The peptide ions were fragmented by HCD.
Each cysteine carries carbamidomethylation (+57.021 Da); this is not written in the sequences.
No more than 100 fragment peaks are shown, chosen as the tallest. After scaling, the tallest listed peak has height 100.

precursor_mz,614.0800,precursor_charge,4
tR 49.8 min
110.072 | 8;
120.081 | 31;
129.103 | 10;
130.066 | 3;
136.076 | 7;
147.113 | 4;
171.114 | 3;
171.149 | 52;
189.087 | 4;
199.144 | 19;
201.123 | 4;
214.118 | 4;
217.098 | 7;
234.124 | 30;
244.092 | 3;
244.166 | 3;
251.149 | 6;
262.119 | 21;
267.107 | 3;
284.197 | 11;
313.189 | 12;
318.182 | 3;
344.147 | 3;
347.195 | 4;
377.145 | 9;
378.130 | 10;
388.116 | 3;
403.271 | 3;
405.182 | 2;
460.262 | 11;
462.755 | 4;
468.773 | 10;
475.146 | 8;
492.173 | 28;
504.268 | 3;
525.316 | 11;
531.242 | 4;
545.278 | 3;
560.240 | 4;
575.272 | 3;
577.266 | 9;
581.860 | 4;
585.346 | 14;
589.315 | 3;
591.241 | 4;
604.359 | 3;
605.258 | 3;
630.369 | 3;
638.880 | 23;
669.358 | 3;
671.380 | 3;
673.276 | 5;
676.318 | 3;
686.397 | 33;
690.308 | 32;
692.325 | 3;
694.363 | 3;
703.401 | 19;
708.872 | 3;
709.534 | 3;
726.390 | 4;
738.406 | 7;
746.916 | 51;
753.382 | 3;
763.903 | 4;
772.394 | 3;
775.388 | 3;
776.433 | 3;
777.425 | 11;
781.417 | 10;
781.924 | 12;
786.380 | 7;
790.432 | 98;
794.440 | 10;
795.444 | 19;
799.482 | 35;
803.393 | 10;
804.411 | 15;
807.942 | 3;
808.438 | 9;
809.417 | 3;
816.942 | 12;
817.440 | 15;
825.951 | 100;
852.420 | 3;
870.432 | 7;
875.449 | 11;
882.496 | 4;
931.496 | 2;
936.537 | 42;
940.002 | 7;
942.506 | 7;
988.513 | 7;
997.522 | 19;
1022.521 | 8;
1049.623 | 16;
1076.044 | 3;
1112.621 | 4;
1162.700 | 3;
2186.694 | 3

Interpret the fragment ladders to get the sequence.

With a charge of 4+, the precursor at m/z 614.0800 amounts to 2452.291 Da as a neutral molecule.

The y ladder begins at 19.018 (water plus a proton) and is read from the C-terminus:
y1 147.113: +128.095 = K
y2 244.166: +97.053 = P
y? 585.346: +341.180 = an unassigned stretch
y? 686.397: +101.051 = T
y? 799.482: +113.085 = L/I
y? 936.537: +137.055 = H
y? 1049.623: +113.086 = L/I
y? 1162.700: +113.077 = L/I
Gap between the last y ion and the whole peptide (MH+): 1290.60 = an unassigned stretch

With a proton (1.007) as the starting point, the b ladder from the N-terminus reads:
b2 199.144: +198.137 = possibly V + V
b3 313.189: +114.045 = N
b4 460.262: +147.073 = F
b6 690.308: +230.046 = possibly D + D
b7 803.393: +113.085 = L/I

From b 803.393, y 1162.700 and the neutral mass: 488.21 = an unassigned stretch

Result: <gap 198.137>NF<gap 230.046>L<gap 488.21>LLHLT<gap 341.180>PK, incomplete where a mass is shown. L stands for leucine or isoleucine, which have the same mass.

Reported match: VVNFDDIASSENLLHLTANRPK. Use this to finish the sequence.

The gap of 198.137 is VV, calculated 198.137.
The gap of 230.046 is DD, calculated 230.054.
The gap of 488.21 is ASSEN, calculated 488.187.
The gap of 341.180 is ANR, calculated 341.181.
Its calculated mass is 2452.271 Da, and the precursor gives 2452.291.

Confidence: 0.90
Ions assigned:
| m/z | ion |
|---|---|
| 110.07 | imm H |
| 120.08 | imm F |
| 129.10 | y1-18 |
| 147.11 | y1 |
| 171.15 | a2 |
| 199.14 | b2 |
| 214.12 | int. VN |
| 234.12 | int. NF-28 |
| 244.09 | int. EN |
| 244.17 | y2 |
| 251.15 | int. LH |
| 262.12 | int. NF |
| 313.19 | b3 |
| 344.15 | int. DDI |
| 377.15 | int. NFD |
| 378.13 | int. FDD |
| 460.26 | b4 |
| 468.77 | y8^2+ |
| 492.17 | int. NFDD |
| 525.32 | y9^2+ |
| 581.86 | y10^2+ |
| 585.35 | y5 |
| 630.37 | y11-17^2+ |
| 638.88 | y11^2+ |
| 673.28 | b6-17 |
| 686.40 | y6 |
| 690.31 | b6 |
| 703.40 | y12^2+ |
| 738.41 | y13-17^2+ |
| 746.92 | y13^2+ |
| 781.42 | y14-18^2+ |
| 781.92 | y14-17^2+ |
| 790.43 | y14^2+ |
| 799.48 | y7 |
| 803.39 | b7 |
| 816.94 | y15-18^2+ |
| 817.44 | y15-17^2+ |
| 825.95 | y15^2+ |
| 875.45 | b16-18^2+ |
| 882.50 | y16^2+ |
| 931.50 | y17-17^2+ |
| 936.54 | y8 |
| 940.00 | y17^2+ |
| 988.51 | y18-18^2+ |
| 997.52 | y18^2+ |
| 1049.62 | y9 |
| 1162.70 | y10 |